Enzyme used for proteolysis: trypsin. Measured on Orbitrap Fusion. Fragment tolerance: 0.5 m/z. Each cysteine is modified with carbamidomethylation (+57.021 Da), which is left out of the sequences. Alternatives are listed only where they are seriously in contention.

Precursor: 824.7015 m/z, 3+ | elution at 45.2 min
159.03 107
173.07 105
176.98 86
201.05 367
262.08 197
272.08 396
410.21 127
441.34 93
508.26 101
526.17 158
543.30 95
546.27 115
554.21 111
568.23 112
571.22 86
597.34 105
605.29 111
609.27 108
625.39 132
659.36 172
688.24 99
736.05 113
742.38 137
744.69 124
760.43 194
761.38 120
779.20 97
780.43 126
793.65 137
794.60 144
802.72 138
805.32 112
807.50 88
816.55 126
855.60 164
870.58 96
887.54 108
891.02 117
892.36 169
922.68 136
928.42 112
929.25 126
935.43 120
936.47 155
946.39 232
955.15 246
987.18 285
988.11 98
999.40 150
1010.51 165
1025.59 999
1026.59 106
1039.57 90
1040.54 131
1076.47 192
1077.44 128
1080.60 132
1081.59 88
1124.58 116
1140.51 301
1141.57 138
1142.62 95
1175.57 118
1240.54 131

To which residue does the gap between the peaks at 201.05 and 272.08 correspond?
A difference of 71.03 is observed; it matches alanine (A), residue mass 71.04.

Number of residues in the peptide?
23 residues in total.

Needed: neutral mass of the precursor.
The value is 2471.083 Da, the product of (m/z − 1.00728) and 3.

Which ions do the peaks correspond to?
b3 at 272.08 | b2 at 201.05 | y18^2+ at 987.18 | y8 at 999.40 | y13^2+ at 793.65 | y6 at 742.38 | y10 at 1240.54 | y12^2+ at 736.05 | y7 at 928.42 | y5-H2O at 609.27 | y15^2+ or b10 at 887.54 | Imm-W at 159.03 | a2 at 173.07 | y3 at 441.34

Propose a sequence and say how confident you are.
{"AEAVEGAATSDDDLKAWDADFM[Oxidation]K": "99%"}